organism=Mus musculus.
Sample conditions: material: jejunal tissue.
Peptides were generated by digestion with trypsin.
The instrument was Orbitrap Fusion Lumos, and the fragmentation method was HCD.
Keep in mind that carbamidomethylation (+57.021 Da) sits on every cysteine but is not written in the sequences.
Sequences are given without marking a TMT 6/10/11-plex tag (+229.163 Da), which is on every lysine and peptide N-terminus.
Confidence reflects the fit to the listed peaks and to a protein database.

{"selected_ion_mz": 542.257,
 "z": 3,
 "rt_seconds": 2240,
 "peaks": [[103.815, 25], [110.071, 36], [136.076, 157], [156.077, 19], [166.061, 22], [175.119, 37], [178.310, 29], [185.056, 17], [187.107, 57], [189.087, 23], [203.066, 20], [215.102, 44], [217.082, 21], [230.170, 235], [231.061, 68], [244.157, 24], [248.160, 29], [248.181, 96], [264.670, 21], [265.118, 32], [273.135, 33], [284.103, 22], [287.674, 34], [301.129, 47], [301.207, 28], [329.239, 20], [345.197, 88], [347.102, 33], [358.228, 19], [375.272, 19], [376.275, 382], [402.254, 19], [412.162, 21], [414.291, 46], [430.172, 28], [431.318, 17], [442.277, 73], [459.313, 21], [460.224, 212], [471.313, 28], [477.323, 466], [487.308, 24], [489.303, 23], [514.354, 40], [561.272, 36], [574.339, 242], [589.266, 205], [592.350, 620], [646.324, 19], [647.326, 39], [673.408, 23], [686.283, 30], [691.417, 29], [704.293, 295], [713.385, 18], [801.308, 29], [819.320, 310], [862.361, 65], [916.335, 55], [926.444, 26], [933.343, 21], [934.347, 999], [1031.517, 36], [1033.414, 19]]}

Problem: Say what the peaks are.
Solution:
187.107  internal DV-CO
189.087  internal DT-CO
203.066  internal DD-CO
215.102  internal DV
217.082  internal DT
230.170  tag ion
231.061  internal DD
287.674  y3-H2O 2+
345.197  b1
376.275  y1
459.313  y2-H2O
460.224  b2
477.323  y2
561.272  a3
574.339  y3-H2O
589.266  b3
592.350  y3
673.408  y4-H2O
686.283  b4-H2O
691.417  y4
704.293  b4
801.308  b5-H2O
819.320  b5
916.335  b6-H2O
934.347  b6
1033.414  b7

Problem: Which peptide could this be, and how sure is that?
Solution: DDEDDDVDTK, 0.99

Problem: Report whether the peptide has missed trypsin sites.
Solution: It has none.

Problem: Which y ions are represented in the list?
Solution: y1, y2, y3 and y4.

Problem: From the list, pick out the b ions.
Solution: b1, b2, b3, b4, b5, b6 and b7.

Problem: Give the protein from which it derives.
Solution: Prothymosin alpha (Ptma, P26350), residues 94 to 103 (other genes whose proteins hold it: 1).